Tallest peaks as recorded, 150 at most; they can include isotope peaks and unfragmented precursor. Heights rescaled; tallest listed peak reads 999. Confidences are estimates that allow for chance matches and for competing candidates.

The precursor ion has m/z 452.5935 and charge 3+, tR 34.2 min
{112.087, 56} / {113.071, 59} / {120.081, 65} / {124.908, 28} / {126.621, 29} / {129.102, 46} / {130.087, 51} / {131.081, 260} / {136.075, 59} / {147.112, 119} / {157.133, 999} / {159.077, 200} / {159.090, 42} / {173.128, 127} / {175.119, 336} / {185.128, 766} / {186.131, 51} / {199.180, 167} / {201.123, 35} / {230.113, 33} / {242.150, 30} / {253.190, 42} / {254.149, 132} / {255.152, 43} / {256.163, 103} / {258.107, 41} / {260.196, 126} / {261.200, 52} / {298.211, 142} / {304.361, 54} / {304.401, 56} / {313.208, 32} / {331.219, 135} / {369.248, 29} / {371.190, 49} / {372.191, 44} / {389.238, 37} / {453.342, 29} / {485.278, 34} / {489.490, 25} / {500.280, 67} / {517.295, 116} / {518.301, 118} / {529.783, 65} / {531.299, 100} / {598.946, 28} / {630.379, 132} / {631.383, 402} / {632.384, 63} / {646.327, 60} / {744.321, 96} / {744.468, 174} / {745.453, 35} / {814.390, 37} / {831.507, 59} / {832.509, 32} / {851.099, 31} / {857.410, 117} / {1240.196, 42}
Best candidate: LAIAIIDDAERR (0.99)
Formula: C58H102N18O19; Monoisotopic mass: 1354.7569 Da; Error: +1.3 ppm; Intensity explained: 47%; Backbone bonds with an ion: 7 of 11; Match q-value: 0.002; Protein match: Tryptophan synthase beta chain-like PALP domain-containing protein (PCOR1329_LOCUS21593, A0ABN9RKH6); Location: 37-48; Stretches of unproven order: L1-A2, I5-D7, A9-E10
Identified fragments: y1 (175.12); y2 (331.22); y4 (531.30); y5 (646.33); y9^2 (529.78); b2 (185.13); b3 (298.21); b4 (369.25); y2-H2O (313.21); y6-NH3 (744.32); y7-NH3 (857.41); a2 (157.13); int(AIA) (256.16); immonium R-NH3 (112.09); b2+i (186.13)

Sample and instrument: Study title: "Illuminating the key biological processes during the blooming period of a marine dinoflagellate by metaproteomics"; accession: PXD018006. Sample organism: Prorocentrum donghaiense. Sample conditions: material: cells (field phytoplankton); setting: coastal sea, dinoflagellate bloom area; extract: tryptic peptides, high-pH reversed-phase fraction. Protease for the digest: trypsin. Which instrument and fragmentation? Q Exactive HF and HCD.